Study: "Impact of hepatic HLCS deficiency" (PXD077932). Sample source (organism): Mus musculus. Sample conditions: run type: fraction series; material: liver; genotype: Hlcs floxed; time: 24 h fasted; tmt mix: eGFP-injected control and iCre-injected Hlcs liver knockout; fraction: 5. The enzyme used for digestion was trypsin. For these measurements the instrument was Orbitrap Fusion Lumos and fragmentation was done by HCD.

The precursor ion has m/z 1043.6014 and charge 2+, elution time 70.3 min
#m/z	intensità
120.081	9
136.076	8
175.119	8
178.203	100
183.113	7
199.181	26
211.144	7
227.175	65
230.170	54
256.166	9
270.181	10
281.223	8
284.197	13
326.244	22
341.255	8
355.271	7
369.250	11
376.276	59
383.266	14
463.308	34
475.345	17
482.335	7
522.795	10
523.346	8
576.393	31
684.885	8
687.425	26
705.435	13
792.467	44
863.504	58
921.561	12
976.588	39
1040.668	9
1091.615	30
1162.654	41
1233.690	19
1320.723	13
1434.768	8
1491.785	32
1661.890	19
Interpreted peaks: y1 +K(tmt) 376.276 | y2 +S 463.308 | y3 +L 576.393 | y4 +E 705.435 | y5 +S 792.467 | y6 +A 863.504 | y7 +I 976.588 | y8 +D 1091.615 | y9 +A 1162.654 | y10 +A 1233.690 | y11 +S 1320.723 | y12 +N 1434.768 | y13 +G 1491.785 | y15 +GI 1661.890 | b2 +IL 227.175 | b3 +V 326.244 | b5 +VG 482.335 | y4-18 687.425 | a2 199.181 | int(VVG) 256.166 | int(VGI) 270.181 | int(LVVG) 369.250 | intact tag 230.170
Assignment: ILVVGIGNSAADIASELSK(tmt)
ID confidence: confident, 99%
Also possible: none
Calculated mass: 2085.1884 Da
Mass error: -0.1 ppm
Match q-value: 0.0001
Source protein: Dimethylaniline monooxygenase [N-oxide-forming] 2 (Fmo2, Q8K2I3)
Residues: 187-205
Observed mass: 2085.188 Da
Residues the ladder does not order: none